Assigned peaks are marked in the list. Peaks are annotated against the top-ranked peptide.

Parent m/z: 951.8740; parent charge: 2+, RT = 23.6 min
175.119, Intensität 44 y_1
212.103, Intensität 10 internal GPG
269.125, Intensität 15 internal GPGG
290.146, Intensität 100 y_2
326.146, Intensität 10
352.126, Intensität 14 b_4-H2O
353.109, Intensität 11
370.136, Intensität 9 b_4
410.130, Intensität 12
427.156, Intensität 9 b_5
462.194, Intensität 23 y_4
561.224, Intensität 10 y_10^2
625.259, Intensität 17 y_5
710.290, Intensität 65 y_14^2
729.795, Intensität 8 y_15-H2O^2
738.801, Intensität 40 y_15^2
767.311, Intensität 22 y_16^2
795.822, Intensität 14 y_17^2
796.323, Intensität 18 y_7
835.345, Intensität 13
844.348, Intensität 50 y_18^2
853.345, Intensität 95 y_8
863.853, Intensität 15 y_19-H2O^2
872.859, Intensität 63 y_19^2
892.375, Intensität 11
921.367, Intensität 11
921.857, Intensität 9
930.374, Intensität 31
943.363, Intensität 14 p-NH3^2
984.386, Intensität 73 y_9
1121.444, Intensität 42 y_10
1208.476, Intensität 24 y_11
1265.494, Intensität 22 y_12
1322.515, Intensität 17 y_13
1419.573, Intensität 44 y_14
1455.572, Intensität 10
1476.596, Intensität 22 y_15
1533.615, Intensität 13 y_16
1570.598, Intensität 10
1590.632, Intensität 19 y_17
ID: (carb)-DGPGGGPGGSHMGGNYGDDR
Conf.: 0.99
Other candidates: none close
PTMs: carbamylation on the N-terminus; Chemical formula: C74H107N27O31S; Theoretical neutral mass: 1901.7347 Da; From protein: RNA-binding protein FUS (FUS, P35637); Position in protein: 453-472; Order taken from the database: G14-N15, G17-D18

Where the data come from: Organism of origin: Homo sapiens. Sample details: clinical group: histologically normal; time: adult; material: CD4+ T cells; extract: basic reversed-phase peptide fractionation; method: basic reversed-phase fractionation, LTQ Orbitrap Elite; fraction: 06. Fragmentation: HCD.